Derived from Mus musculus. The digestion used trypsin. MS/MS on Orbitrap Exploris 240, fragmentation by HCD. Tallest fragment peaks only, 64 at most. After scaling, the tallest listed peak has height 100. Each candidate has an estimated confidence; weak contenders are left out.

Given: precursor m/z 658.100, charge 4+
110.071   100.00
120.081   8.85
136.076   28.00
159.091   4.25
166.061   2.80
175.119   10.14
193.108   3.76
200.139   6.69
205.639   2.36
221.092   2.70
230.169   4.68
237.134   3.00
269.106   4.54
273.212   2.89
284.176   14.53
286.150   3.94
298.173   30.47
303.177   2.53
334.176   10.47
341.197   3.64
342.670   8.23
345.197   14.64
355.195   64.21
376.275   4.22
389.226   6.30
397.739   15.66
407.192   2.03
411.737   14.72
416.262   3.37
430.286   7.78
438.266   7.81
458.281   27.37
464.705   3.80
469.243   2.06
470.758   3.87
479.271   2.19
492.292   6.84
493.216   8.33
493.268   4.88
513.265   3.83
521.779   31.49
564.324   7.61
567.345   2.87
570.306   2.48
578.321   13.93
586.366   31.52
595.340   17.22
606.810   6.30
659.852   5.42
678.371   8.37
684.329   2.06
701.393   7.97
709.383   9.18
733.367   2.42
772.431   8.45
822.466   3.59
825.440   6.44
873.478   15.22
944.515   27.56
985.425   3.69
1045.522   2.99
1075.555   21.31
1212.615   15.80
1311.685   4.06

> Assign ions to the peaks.
y1 175.119
y2 303.177
y3 416.262
y5 586.366
y6 701.393
y7 772.431
y8 873.478
y9 944.515
y10 1075.555
y11 1212.615
y11++ 606.810
y12 1311.685
b1 345.197
b2 458.281
b3 595.340
b3++ 298.173
b4 709.383
b4++ 355.195
b5 822.466
b5++ 411.737
b6++ 493.268
b7++ 521.779
b8++ 578.321
b9++ 659.852
y2-NH3 286.150
b7-NH3++ 513.265
a2 430.286
a3 567.345
YG internal 221.092
VH internal 237.134
HM internal 269.106
IYG internal 334.176
immonium H 110.071
immonium Y 136.076
whole tag 230.169

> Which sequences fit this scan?
(tmt)-DIHNIYGLYVHMATADGLIQR (0.99)
Probable second peptide in the scan: (tmt)-AHMDEDGYFWFLGR, 3+, precursor 658.31. Ions: b2 438.266, y4 492.292, y5 678.371, b4 684.329, y6 825.440, b7 985.425, y8 1045.522